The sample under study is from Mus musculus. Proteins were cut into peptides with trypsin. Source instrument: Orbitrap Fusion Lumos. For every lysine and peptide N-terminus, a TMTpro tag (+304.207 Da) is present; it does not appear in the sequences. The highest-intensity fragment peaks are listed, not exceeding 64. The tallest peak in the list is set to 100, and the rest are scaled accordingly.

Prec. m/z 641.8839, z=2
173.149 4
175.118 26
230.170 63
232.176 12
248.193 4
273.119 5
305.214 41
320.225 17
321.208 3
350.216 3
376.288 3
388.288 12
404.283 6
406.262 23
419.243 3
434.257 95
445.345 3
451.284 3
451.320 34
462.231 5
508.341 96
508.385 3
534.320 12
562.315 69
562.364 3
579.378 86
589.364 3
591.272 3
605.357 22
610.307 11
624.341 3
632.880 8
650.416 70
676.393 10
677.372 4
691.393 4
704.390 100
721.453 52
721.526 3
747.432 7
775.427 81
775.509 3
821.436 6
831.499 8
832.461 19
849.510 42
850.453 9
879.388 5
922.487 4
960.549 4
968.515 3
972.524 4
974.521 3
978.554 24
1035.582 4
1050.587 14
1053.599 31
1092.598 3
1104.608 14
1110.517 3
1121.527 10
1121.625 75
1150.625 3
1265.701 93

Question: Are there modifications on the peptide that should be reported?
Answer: No, none to report.

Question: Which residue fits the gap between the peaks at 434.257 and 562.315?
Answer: The gap is 128.058, which matches glutamine (Q), residue mass 128.059.

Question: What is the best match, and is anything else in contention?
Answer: EQAAAGK [99%]

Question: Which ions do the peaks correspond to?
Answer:
whole tag 305.214
a1 406.262
b1 434.257
y1 451.320
y2 508.341
a2 534.320
b2 562.315
y3 579.378
a3 605.357
p-H2O++ 632.880
y4 650.416
a4 676.393
b4 704.390
y5 721.453
a5 747.432
b5 775.427
y6 849.510

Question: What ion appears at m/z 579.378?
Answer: Peak at m/z 579.378, assigned y3: the last 3 residues (AGK), charge 1+.

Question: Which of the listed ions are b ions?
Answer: b1, b2, b4 and b5.